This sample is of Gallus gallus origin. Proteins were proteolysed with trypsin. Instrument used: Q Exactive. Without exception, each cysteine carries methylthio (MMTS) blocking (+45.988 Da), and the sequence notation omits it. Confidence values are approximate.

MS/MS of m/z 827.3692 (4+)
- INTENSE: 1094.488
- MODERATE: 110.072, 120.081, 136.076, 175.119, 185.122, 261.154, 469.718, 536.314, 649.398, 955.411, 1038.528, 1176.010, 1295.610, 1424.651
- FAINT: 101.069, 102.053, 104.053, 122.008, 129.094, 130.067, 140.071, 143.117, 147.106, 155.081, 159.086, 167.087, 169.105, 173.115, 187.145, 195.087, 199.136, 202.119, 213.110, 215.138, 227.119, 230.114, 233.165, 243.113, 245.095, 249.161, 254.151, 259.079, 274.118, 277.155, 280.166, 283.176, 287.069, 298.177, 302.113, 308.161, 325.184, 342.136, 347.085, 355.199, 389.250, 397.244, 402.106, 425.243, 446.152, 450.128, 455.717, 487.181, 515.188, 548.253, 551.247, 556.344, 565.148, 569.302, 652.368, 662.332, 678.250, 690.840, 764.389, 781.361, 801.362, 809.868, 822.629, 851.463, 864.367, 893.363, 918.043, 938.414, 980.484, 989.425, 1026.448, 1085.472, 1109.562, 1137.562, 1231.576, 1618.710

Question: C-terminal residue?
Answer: R, that is, arginine.

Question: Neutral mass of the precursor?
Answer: 3305.448 Da, where the mass equals 4 times (m/z − 1.00728).

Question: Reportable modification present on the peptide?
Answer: No, nothing to report.

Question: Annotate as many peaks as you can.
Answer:
102.053: immonium E
110.072: immonium H
120.081: immonium F
136.076: immonium Y
175.119: y1
187.145: internal-TL-CO
195.087: internal-GH
202.119: a2
215.138: internal-TL
230.114: b2
325.184: b3-H2O
389.250: y3
425.243: b4-NH3
450.128: internal-CHY
469.718: b8-H2O++
536.314: y4
551.247: b9-H2O++
565.148: internal-DCHY
649.398: y5
652.368: b6-H2O
781.361: y13++
801.362: b7-H2O
809.868: y14++
851.463: y7
864.367: b15-H2O++
918.043: y23+++
938.414: b8-H2O
1026.448: y26+++
1085.472: y19-H2O++
1094.488: y19++
1109.562: y9
1176.010: y20++
1295.610: y11
1424.651: y12
1618.710: y14

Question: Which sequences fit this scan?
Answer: QTLVLDCHYPEDEVGHEGEEESDIFTIR [99%]